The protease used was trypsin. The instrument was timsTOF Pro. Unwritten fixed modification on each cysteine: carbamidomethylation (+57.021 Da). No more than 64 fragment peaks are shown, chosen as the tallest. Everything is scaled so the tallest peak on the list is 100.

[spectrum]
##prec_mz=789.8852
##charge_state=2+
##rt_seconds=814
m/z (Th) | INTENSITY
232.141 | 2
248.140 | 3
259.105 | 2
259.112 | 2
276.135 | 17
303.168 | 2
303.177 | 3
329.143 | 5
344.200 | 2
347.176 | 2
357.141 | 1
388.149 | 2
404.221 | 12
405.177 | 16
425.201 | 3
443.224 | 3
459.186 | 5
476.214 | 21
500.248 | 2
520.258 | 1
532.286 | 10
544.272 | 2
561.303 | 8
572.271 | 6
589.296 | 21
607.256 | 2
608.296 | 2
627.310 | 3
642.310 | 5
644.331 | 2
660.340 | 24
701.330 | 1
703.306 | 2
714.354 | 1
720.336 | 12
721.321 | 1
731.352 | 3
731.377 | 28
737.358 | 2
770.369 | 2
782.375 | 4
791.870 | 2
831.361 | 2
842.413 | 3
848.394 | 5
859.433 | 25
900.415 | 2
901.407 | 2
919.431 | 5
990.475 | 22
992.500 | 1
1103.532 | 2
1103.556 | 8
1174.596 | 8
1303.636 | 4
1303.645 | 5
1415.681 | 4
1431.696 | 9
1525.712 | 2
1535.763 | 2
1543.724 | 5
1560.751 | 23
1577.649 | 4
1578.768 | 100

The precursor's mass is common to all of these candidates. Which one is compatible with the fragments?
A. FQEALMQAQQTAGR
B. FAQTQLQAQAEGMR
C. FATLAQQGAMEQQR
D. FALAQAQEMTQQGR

FQEALMQAQQTAGR, listed as A. b and y ions matched in the spectrum: 19 for A, 2 for B, 2 for C and 7 for D.

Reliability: 99%
Annotation:
m/z 232.141: y_2+ +GR
m/z 303.177: y_3+ +A
m/z 404.221: y_4+ +T
m/z 532.286: y_5+ +Q
m/z 660.340: y_6+ +Q
m/z 731.377: y_7+ +A
m/z 859.433: y_8+ +Q
m/z 990.475: y_9+ +M
m/z 1103.556: y_10+ +L
m/z 1174.596: y_11+ +A
m/z 1303.645: y_12+ +E
m/z 1431.696: y_13+ +Q
m/z 276.135: b_2+ +FQ
m/z 405.177: b_3+ +E
m/z 476.214: b_4+ +A
m/z 589.296: b_5+ +L
m/z 720.336: b_6+ +M
m/z 848.394: b_7+ +Q
m/z 919.431: b_8+ +A
m/z 714.354: y_7-NH3+
m/z 842.413: y_8-NH3+
m/z 259.105: b_2-NH3+
m/z 388.149: b_3-NH3+
m/z 459.186: b_4-NH3+
m/z 572.271: b_5-NH3+
m/z 703.306: b_6-NH3+
m/z 831.361: b_7-NH3+
m/z 248.140: a_2+
m/z 561.303: a_5+
m/z 1578.768: p+
m/z 329.143: internal QEA